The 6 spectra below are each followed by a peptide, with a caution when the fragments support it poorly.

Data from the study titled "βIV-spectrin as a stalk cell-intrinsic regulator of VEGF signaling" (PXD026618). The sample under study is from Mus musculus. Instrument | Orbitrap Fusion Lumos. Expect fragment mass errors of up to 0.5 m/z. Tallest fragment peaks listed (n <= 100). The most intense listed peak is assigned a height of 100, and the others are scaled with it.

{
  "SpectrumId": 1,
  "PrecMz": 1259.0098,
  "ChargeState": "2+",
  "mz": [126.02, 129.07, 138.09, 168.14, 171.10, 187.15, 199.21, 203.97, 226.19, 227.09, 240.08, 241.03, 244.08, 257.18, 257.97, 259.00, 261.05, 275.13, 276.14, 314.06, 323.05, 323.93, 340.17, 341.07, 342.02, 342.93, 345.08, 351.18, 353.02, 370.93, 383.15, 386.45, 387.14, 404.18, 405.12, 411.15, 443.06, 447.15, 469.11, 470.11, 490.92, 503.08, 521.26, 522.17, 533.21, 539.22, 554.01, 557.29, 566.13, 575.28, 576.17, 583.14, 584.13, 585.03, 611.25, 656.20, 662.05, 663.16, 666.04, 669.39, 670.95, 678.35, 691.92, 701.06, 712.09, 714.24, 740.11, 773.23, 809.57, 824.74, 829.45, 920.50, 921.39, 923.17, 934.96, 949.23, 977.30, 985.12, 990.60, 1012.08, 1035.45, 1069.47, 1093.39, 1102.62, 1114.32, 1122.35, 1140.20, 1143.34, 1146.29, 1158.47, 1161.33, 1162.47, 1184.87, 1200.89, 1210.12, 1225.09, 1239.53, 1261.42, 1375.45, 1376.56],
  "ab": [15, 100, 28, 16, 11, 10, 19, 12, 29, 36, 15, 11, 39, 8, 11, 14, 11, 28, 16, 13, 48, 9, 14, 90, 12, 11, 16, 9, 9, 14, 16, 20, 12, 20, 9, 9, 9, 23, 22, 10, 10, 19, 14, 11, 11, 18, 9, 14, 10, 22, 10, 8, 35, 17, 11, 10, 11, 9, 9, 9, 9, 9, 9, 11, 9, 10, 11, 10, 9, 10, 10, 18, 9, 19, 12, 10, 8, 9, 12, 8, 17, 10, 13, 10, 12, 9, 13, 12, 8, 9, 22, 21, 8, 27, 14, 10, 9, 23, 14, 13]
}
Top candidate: not identified

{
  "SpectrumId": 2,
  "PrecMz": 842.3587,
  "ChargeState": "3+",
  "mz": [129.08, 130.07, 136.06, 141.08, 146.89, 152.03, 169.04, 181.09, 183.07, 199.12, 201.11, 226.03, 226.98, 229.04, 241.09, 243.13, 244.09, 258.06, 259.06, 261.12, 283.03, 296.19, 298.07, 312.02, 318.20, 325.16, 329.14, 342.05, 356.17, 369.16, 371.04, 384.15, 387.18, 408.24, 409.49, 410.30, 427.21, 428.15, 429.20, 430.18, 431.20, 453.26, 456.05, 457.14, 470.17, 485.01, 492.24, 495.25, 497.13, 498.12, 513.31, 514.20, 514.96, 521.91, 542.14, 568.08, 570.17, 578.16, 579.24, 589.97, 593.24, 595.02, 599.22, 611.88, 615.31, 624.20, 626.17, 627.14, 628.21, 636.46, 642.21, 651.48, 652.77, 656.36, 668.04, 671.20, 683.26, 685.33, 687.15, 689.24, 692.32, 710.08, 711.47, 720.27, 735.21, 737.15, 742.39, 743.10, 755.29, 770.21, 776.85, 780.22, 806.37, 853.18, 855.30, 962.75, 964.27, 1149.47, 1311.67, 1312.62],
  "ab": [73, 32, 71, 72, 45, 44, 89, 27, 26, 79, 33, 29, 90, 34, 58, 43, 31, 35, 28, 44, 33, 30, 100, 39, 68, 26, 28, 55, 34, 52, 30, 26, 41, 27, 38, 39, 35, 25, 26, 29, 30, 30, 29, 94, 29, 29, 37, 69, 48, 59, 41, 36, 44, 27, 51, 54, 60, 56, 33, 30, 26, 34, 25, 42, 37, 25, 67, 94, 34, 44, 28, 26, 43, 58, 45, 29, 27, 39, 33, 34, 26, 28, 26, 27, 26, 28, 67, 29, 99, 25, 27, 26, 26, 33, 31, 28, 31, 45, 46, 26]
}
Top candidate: no confident match

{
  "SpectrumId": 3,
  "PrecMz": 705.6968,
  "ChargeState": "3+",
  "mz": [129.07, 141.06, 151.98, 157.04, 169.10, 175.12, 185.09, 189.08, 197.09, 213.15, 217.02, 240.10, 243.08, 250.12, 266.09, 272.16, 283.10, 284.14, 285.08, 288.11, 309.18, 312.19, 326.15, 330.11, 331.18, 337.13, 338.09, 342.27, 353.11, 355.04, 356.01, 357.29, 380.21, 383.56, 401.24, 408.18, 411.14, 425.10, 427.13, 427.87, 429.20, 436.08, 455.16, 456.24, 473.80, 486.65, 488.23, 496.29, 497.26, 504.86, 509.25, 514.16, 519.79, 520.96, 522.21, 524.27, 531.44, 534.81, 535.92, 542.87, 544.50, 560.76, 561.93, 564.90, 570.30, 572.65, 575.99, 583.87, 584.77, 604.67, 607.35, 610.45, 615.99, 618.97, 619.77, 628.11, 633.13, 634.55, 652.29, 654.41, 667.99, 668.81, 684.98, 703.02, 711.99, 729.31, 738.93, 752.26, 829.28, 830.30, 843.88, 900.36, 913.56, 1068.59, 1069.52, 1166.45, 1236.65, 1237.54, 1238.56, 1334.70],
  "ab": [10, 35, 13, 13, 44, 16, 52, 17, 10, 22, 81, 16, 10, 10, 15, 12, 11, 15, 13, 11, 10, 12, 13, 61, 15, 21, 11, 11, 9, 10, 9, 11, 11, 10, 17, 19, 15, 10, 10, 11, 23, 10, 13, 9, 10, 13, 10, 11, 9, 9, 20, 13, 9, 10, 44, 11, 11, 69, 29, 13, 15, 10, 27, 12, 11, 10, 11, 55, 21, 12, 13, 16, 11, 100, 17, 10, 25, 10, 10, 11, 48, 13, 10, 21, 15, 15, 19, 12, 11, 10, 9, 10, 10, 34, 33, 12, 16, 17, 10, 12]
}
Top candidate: SELVLAPAPAPAATHS[Phospho]PLHR [85%]; or SELVLAPAPAPAAT[Phospho]HSPLHR [10%]
The site of the modification is ambiguous.
Modifications: phosphorylation on S16; Matched intensity: 38%; Cleavages seen: 10 of 19
Fragment assignments, taking the likeliest candidate:
618.97	y12-H3PO4^2+ or y11^2+
217.02	b2
534.81	y10-H3PO4^2+
330.11	b3
583.87	y10^2+
667.99	y12^2+
522.21	y4
429.20	b4
408.18	y3-NH3
189.08	a2
1237.54	y11
401.24	a4
1236.65	y12-H3PO4
175.12	y1
411.14	b4-H2O
157.04	y1-H2O or y2^2+
1166.45	y10
312.19	y2
570.30	y11-H3PO4^2+
524.27	b5-H2O or b11^2+
900.36	y8-H3PO4
425.10	y3
1238.56	y11 isotope
843.88	y16^2+

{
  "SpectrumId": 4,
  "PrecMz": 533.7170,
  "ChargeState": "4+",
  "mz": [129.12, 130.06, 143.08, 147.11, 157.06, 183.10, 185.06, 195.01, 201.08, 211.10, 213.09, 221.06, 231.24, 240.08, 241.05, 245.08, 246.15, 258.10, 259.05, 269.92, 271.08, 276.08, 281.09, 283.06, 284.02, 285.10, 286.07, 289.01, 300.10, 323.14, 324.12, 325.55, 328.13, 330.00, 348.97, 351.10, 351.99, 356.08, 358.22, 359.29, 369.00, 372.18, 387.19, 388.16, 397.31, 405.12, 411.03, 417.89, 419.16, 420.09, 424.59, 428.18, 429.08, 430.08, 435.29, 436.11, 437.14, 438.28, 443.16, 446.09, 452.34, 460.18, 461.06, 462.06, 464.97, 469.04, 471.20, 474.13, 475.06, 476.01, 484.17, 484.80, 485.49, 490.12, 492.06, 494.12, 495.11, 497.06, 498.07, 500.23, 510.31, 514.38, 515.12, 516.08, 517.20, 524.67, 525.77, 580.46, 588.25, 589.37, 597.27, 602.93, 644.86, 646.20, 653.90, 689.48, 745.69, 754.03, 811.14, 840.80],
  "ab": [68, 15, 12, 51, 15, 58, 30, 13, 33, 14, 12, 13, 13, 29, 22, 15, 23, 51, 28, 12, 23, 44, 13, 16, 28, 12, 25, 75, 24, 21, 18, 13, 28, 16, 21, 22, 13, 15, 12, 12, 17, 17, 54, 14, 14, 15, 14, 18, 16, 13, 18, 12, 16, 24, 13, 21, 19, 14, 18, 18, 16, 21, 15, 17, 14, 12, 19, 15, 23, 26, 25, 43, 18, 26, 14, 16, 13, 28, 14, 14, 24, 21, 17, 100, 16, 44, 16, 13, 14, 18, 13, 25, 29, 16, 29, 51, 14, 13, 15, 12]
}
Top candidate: EVS[Phospho]DDEAEEKEEKEEEK [99%]
Modifications: phosphorylation on S3; Matched intensity: 16%; Cleavages seen: 8 of 16
Fragment assignments:
129.12	y1-H2O
689.48	y11^2+
147.11	y1
276.08	y2
524.67	y8^2+
201.08	a2
653.90	y10^2+
589.37	y9^2+
405.12	y3
754.03	y12^2+

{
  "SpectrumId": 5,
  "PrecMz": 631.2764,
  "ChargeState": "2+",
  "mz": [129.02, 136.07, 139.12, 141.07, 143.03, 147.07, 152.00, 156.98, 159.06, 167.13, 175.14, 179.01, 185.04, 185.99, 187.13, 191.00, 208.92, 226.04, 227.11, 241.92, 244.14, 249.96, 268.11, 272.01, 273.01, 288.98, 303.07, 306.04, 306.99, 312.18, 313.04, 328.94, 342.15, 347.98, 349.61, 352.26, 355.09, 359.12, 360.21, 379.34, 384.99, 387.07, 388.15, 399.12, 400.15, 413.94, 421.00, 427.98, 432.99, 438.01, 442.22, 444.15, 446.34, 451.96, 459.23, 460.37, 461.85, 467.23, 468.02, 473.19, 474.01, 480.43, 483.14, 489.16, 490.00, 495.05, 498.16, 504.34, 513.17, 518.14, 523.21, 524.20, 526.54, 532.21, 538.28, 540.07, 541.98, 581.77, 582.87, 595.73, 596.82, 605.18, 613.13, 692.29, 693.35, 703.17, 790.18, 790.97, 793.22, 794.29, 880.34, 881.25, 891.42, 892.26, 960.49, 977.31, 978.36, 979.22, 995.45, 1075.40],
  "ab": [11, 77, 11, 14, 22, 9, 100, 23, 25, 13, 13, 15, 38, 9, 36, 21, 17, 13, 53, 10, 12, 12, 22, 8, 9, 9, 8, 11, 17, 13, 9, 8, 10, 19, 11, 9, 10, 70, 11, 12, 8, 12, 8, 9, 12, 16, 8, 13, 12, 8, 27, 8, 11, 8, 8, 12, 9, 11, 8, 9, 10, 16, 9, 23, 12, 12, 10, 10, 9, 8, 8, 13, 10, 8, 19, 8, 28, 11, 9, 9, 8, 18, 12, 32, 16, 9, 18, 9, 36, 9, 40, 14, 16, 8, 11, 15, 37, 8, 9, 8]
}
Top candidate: VSPSTSYT[Phospho]PSR [95%]
Modifications: phosphorylation on T8; Matched intensity: 38%; Cleavages seen: 8 of 10
Fragment assignments:
136.07	imm Y
359.12	y3
880.34	y8-H3PO4
978.36	y8
793.22	y7-H3PO4
187.13	b2
692.29	y6-H3PO4
442.22	y4-H3PO4
159.06	a2
790.18	y6
605.18	y5-H3PO4
891.42	y7
693.35	y6-H3PO4 isotope
977.31	y9-H3PO4
881.25	y8-H3PO4 isotope
175.14	y1
244.14	y2-H2O
360.21	y3 isotope
446.34	y7^2+
342.15	y3-NH3
703.17	y5
352.26	y5^2+
794.29	y7-H3PO4 isotope
1075.40	y9
979.22	y8 isotope
892.26	y7 isotope
523.21	y4-NH3
303.07	y5-H3PO4^2+
540.07	y4

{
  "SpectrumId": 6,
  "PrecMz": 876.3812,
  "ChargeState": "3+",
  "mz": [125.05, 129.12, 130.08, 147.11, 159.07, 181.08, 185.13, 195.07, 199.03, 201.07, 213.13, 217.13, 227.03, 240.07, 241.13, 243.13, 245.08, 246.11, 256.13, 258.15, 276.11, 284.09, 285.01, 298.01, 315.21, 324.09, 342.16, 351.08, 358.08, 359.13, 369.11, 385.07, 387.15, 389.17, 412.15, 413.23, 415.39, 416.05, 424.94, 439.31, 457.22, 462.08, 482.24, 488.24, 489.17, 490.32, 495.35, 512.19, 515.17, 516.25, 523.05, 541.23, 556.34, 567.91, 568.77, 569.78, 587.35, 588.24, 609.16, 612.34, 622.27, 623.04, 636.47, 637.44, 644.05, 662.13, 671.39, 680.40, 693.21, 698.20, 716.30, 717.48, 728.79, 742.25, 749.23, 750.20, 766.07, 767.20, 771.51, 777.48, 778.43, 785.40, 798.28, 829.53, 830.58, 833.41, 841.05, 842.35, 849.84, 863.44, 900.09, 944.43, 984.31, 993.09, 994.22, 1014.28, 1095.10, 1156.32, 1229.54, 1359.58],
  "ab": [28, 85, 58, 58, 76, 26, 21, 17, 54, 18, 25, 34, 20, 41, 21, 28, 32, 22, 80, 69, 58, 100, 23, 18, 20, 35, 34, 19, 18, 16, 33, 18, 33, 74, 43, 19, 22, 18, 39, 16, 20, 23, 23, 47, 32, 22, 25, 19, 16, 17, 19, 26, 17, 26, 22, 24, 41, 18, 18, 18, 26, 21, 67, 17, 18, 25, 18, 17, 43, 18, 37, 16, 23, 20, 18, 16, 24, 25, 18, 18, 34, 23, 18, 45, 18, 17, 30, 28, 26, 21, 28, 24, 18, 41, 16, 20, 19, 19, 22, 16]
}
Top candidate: EDPWQEEKEES[Phospho]DTDLEVVLEK [75%]; or EDPWQEEKEESDT[Phospho]DLEVVLEK [25%]
The site of the modification is ambiguous.
Fragment assignments, taking the likeliest candidate:
129.12	y1-H2O
159.07	imm W
389.17	y3
147.11	y1
276.11	y2
488.24	y4
829.53	y7
587.35	y5
716.30	y6
324.09	b3-H2O
217.13	a2
342.16	b3
245.08	b2
900.09	b14^2+
842.35	b13^2+
944.43	y8
728.79	y12^2+
415.39	y7^2+
227.03	b2-H2O
588.24	y5 isotope
830.58	y7 isotope
833.41	b13-H2O^2+ or y20^3+
195.07	y3^2+
717.48	y6 isotope